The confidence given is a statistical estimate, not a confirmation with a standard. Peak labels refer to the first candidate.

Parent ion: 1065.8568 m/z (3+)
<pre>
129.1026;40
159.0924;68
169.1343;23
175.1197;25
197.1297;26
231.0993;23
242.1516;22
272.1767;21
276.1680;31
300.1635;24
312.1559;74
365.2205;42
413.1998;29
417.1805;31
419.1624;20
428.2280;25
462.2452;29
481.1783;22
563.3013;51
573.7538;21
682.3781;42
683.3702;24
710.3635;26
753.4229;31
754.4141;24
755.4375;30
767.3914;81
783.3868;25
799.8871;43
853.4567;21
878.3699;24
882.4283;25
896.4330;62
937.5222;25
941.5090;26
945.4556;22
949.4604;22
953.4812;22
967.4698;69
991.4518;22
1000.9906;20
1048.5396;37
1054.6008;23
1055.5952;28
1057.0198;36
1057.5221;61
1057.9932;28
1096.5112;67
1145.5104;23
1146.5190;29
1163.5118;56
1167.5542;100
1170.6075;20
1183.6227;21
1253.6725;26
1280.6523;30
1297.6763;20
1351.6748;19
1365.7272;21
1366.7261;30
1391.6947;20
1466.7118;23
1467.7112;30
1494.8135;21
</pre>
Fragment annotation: 1167.55 (y10), 767.39 (y6), 967.47 (y8), 159.09 (immonium W), 1096.51 (y9), 896.43 (y7), 1163.51 (b11), 563.30 (y4), 417.18 (b4-CH4SO), 276.17 (y2), 1467.71 (y13 iso1), 1280.65 (y11), 462.25 (y3), 1146.52 (b11-H2O iso1), 710.36 (y5), 175.12 (y1), 1466.71 (y13), 1145.51 (b11-H2O), 949.46 (y8-H2O), 481.18 (b4), 1351.67 (y12)
Likeliest peptide: MTTM[Oxidation]PDNALTAPLATALDALAEAEGFTWTR
Assignment confidence: 0.65
Lower-ranked matches: M[Oxidation]TTMPDNALTAPLATALDALAEAEGFTWTR 0.30
The peaks do not settle the modification site.
Protein: NADH dehydrogenase subunit C (Dvul_0965, A0A0H3A757)
Organism: Nitratidesulfovibrio vulgaris

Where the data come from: Species listed for the study: Nitratidesulfovibrio vulgaris str. Hildenborough and Methanococcus maripaludis S2. Sample details: material: whole cells; medium: CCMA medium, anaerobic, 37 °C; time: stationary phase. Protease for the digest: trypsin. Acquired on Orbitrap Exploris 480 with HCD.